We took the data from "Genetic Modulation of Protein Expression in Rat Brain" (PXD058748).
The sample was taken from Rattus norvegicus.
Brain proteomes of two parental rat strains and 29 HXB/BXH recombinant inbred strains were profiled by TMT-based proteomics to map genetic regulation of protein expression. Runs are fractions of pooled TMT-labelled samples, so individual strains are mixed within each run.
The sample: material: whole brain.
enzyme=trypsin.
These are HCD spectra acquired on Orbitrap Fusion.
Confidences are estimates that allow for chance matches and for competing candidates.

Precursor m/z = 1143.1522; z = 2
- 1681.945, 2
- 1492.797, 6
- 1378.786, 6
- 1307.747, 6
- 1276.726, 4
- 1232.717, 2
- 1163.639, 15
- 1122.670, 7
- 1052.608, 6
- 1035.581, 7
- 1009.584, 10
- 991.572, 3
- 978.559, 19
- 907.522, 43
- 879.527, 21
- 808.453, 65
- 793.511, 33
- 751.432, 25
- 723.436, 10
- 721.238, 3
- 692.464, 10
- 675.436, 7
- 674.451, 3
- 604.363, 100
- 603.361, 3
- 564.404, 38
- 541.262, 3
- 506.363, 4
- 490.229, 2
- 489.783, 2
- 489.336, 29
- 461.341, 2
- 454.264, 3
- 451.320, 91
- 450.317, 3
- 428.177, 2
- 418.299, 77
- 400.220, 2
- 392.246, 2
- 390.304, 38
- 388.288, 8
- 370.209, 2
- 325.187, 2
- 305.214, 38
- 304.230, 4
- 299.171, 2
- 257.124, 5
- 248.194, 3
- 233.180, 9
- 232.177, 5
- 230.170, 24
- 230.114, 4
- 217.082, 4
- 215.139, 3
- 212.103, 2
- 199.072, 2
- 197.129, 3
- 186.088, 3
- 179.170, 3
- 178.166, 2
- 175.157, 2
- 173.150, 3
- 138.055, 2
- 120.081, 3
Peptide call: (+304.21)-LADFGVAGQLTDTQIK(+304.21)
Reliability: 99%
Modifications: a TMTpro tag on the N-terminus and a TMTpro tag on K16
Theoretical neutral mass: 2284.2924 Da
Bonds covered: 14 of 15
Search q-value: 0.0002
Measured neutral mass: 2284.290 Da
Residues the ladder does not order: T11-D12
Fragment matches:
| m/z | ion |
|---|---|
| 120.081 | immonium F |
| 186.088 | GQ internal |
| 197.129 | LT-H2O internal |
| 199.072 | TD-H2O internal |
| 212.103 | TQ-H2O internal |
| 215.139 | LT internal |
| 217.082 | TD internal |
| 230.114 | TQ internal |
| 257.124 | AGQ internal |
| 299.171 | GQL internal |
| 305.214 | intact tag |
| 370.209 | AGQL internal |
| 390.304 | a1 |
| 400.220 | GQLT internal |
| 418.299 | b1 |
| 451.320 | y1 |
| 461.341 | a2 |
| 489.336 | b2 |
| 564.404 | y2 |
| 604.363 | b3 |
| 674.451 | y3-H2O |
| 675.436 | y3-NH3 |
| 692.464 | y3 |
| 723.436 | a4 |
| 751.432 | b4 |
| 793.511 | y4 |
| 808.453 | b5 |
| 879.527 | a6 |
| 907.522 | b6 |
| 978.559 | b7 |
| 991.572 | y6-H2O |
| 1009.584 | y6 |
| 1035.581 | b8 |
| 1122.670 | y7 |
| 1163.639 | b9 |
| 1232.717 | y8-H2O |
| 1276.726 | b10 |
| 1307.747 | y9 |
| 1378.786 | y10 |
| 1492.797 | b12 |
| 1681.945 | y13 |